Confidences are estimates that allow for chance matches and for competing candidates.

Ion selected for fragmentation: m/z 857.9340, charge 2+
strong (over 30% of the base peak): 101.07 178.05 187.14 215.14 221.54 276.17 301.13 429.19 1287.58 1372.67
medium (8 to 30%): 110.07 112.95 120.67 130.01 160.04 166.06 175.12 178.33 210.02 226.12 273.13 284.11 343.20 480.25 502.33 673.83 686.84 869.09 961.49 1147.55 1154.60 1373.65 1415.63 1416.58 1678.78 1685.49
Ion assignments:
m/z 101.07: immonium Q
m/z 175.12: y1
m/z 187.14: a2
m/z 215.14: b2
m/z 226.12: int(QP)
m/z 276.17: y2
m/z 343.20: b3
m/z 502.33: y4
m/z 686.84: y12^2
m/z 961.49: y8
m/z 1147.55: y10
m/z 1372.67: y12
Matches:
* TIQPQGENTEDILTR (prob. 99%)
Molecular formula: C71H119N21O28; Error: +0.1 ppm; Explained intensity: 51%; Order taken from the database: T1-I2, P4-Q5, G6-E7, N8-D11

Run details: The protease here was trypsin. Acquisition was done on Orbitrap Fusion. The software merged each recognised isotope cluster into one peak at charge 1.